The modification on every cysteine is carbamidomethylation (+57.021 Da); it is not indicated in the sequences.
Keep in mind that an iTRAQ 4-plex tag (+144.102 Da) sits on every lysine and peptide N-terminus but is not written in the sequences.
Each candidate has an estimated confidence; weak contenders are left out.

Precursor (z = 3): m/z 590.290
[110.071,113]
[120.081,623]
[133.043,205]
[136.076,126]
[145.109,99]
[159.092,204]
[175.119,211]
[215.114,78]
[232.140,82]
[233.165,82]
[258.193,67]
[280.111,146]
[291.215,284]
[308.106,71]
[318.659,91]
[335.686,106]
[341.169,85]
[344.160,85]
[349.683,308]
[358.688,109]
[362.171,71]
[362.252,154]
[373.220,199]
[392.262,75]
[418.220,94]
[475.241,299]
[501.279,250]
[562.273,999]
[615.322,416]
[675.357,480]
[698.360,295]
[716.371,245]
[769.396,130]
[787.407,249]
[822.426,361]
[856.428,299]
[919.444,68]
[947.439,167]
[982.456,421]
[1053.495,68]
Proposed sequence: LDQNTACFISGWGR (confidence 0.99)
Mods: only the fixed ones
Formula: C74[13C]3H117N22[15N]O23S
Calculated monoisotopic mass: 1767.8484 Da
Backbone bonds with an ion: 13 of 13
Protein: Transmembrane protease serine 12 (Tmprss12, Q3V0Q7)
Position in protein: 188-201
Neutral mass: 1767.848 Da
Peak labels:
[110.071,113] [?]
[120.081,623] [F immonium]
[133.043,205] [C(cam) immonium]
[136.076,126] [?]
[145.109,99] [intact tag]
[159.092,204] [W immonium]
[175.119,211] [y1]
[215.114,78] [y2-NH3]
[232.140,82] [y2]
[233.165,82] [?]
[258.193,67] [b1]
[280.111,146] [internal CF-CO]
[291.215,284] [?]
[308.106,71] [internal CF]
[318.659,91] [?]
[335.686,106] [?]
[341.169,85] [?]
[344.160,85] [?]
[349.683,308] [?]
[358.688,109] [?]
[362.171,71] [?]
[362.252,154] [?]
[373.220,199] [b2]
[392.262,75] [?]
[418.220,94] [y3]
[475.241,299] [y4]
[501.279,250] [b3]
[562.273,999] [y5]
[615.322,416] [b4]
[675.357,480] [y6]
[698.360,295] [b5-H2O]
[716.371,245] [b5]
[769.396,130] [b6-H2O]
[787.407,249] [b6]
[822.426,361] [y7]
[856.428,299] [?]
[919.444,68] [a7]
[947.439,167] [b7]
[982.456,421] [y8]
[1053.495,68] [y9]

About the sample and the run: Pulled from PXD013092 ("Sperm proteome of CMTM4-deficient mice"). The specimen is from Mus musculus. The sample: material: sperm; itraq mix: Cmtm4 knockout and wild type. Proteins were proteolysed with trypsin. Instrument | Q Exactive.